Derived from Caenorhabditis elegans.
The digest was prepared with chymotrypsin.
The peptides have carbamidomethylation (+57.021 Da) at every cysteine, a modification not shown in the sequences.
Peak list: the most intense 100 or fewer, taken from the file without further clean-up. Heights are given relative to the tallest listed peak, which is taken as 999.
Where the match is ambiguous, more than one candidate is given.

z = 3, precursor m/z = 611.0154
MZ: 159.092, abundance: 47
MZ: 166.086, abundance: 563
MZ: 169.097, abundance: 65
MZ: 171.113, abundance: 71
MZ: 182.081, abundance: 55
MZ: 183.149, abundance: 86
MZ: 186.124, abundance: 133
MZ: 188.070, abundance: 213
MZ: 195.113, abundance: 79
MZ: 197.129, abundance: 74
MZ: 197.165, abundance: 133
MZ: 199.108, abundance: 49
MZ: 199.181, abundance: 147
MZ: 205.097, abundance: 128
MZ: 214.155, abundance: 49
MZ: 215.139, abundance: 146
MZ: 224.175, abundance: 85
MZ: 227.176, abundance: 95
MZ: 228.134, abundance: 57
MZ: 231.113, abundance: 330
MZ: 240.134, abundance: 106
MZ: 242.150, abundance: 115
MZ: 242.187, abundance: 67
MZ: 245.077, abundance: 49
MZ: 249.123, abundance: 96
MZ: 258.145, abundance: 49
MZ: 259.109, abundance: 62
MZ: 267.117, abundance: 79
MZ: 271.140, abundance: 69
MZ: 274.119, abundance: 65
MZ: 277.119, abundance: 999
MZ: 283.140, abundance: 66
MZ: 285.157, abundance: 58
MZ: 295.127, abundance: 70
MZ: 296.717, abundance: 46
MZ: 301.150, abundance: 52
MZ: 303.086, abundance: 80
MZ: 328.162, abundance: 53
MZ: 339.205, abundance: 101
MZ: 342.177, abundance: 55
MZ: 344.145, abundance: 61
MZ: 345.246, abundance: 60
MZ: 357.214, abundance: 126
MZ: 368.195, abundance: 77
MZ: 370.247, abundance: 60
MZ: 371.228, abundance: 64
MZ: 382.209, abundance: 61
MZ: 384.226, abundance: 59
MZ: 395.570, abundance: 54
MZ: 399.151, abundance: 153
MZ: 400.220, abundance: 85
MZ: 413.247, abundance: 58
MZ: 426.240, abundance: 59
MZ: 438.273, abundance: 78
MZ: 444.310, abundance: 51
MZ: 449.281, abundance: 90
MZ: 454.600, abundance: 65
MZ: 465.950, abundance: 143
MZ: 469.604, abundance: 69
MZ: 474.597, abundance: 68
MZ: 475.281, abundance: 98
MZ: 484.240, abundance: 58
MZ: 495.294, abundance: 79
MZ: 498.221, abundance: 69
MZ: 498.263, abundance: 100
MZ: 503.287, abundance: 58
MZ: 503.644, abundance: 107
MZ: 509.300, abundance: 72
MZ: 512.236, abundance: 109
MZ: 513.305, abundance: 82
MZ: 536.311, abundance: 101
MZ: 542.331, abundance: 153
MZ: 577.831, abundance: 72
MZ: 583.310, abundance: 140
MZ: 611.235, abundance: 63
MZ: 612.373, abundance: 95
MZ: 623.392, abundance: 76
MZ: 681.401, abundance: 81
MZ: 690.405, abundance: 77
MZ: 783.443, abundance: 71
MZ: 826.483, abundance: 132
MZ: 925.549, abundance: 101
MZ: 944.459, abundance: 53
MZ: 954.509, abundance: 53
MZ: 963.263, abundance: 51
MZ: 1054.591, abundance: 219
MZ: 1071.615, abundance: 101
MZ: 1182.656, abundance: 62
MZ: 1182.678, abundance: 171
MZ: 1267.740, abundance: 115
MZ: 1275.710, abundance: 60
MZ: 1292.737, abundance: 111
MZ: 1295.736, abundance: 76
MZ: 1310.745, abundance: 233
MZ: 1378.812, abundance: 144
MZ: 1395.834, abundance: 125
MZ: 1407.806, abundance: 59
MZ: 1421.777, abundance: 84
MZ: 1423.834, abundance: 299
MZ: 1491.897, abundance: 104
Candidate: KLDGKVGQVEKQLIEF 99%
PTMs: none
Monoisotopic mass: 1830.0251 Da
Matched intensity: 39%
Cleavages seen: 11 of 15
Order not fixed by the main ion series: K1-L2, G4-K5, V6-Q8
Peak identities: {"166.086": "y1", "199.108": "b4-NH3++", "224.175": "b2-H2O", "242.187": "b2", "277.119": "y2-H2O", "285.157": "VGQ internal", "295.127": "y2", "301.150": "DGK internal", "339.205": "b3-H2O", "357.214": "b3", "370.247": "KQL internal", "384.226": "VGQV internal", "400.220": "DGKV internal", "503.287": "y8++", "542.331": "b5", "623.392": "b6-H2O", "681.401": "b7-NH3", "826.483": "b8", "925.549": "b9", "1054.591": "b10", "1182.678": "b11", "1292.737": "b12-H2O", "1310.745": "b12", "1395.834": "a13", "1423.834": "b13"}